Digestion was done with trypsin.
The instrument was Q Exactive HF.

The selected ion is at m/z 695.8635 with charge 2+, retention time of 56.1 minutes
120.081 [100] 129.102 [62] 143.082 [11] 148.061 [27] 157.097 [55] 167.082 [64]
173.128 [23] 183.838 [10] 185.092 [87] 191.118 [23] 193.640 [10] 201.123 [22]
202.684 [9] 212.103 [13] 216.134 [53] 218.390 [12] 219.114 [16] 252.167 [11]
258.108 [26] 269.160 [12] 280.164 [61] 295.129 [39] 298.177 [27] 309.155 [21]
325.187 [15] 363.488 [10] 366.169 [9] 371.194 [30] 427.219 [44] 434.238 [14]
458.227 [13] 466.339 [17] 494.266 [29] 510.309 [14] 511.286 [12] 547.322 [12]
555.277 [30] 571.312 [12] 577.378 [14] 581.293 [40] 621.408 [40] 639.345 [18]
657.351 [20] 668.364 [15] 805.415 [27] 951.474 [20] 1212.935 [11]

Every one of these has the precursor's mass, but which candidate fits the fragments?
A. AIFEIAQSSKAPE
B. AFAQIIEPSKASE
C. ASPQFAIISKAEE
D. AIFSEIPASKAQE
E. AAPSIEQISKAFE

AAPSIEQISKAFE, option E. Count the b and y ions that match: 1 for A, 2 for B, 1 for C, 1 for D and 7 for E.

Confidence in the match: confident, 99%
Fragment ions: 120.081 imm F, 143.082 b2+, 148.061 y1+, 280.164 internal PSI-H2O, 295.129 y2+, 298.177 internal PSI, 309.155 b4-H2O+, 366.169 y3+, 371.194 internal IEQ, 427.219 internal PSIE, 434.238 internal SKAF, 458.227 internal SIEQ, 494.266 y4+, 555.277 internal PSIEQ, 581.293 y5+, 668.364 internal PSIEQI, 805.415 y7-NH3+, 951.474 y8+